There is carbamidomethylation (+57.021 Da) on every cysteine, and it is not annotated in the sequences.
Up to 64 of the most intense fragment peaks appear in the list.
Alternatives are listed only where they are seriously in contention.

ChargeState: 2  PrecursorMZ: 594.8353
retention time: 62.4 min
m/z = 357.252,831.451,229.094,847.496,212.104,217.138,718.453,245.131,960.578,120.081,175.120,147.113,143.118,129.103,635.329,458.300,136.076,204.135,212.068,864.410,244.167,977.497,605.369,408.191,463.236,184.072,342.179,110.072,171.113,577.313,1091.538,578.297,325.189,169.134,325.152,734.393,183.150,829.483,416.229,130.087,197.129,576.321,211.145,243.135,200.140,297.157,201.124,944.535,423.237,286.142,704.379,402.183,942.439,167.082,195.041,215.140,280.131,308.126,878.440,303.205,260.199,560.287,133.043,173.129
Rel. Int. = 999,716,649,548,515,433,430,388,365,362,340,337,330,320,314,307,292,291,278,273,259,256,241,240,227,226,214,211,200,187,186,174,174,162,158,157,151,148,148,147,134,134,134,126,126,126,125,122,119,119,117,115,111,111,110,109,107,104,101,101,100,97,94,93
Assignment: NNLELFTPLK
Confidence: 0.99
Modified residues: none | Formula: C55H89N13O16 | Bonds covered: 8 of 9 | Taxon: Zalophus californianus | Observed mass: 1187.656 Da
Peak labels: y1 = 147.113, y2 = 260.199, y3 = 357.252, y4 = 458.300, y5 = 605.369, y6 = 718.453, y7 = 847.496, y8 = 960.578, b2 = 229.094, b3 = 342.179, y1-H2O = 129.103, y1-NH3 = 130.087, y7-H2O = 829.483, b2-NH3 = 212.068, b3-NH3 = 325.152, F immonium = 120.081

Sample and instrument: Source species: Zalophus californianus. Proteomics of cerebrospinal fluid from stranded California sea lions to find candidate biomarkers of domoic acid toxicosis. Animals were grouped as acute toxicosis (n=8), chronic toxicosis (n=19) or no toxicosis (n=13), with 40 post-mortem CSF samples analysed label-free. Conditions of this sample: material: cerebrospinal fluid; setting: stranded animals in rehabilitation, collected post-mortem. Digestion of the proteins employed trypsin. MS/MS acquired on Orbitrap Fusion Lumos.